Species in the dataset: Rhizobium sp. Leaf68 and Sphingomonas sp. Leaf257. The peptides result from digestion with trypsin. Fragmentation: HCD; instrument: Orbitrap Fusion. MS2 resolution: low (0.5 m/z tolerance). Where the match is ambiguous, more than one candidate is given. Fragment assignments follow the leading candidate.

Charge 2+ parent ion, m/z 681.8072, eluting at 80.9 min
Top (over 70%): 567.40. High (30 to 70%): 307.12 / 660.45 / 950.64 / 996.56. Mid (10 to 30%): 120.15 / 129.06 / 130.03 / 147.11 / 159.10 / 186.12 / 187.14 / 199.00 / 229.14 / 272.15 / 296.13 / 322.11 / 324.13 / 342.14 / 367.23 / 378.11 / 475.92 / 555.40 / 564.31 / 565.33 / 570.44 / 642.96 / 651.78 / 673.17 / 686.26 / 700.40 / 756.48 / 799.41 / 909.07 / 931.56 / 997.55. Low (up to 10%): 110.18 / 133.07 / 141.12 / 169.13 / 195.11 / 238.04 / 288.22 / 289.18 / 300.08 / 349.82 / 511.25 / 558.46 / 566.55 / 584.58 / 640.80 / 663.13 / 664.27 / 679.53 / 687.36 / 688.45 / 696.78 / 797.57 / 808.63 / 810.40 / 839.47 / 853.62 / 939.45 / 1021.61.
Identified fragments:
y1: 147.11
y2: 307.12
y3: 378.11
y4: 564.31
y6: 810.40
y7: 939.45
y8: 996.56
y9++: 567.40
b2: 367.23
b5: 700.40
b6: 799.41
y1-H2O: 129.06
y9-H2O++: 558.46
precursor-H2O++: 673.17
H immonium: 110.18
F immonium: 120.15
W immonium: 159.10
y4 isotope: 565.33
y8 isotope: 997.55
Sequences that fit:
1. (+43.01)-WHGEFVWAC(+57.02)K 0.85
Modified residues: carbamylation on the N-terminus and carbamidomethylation on C9
Share of listed intensity explained: 44%
Cleavages seen: 9 of 9
Precursor neutral mass: 1361.600 Da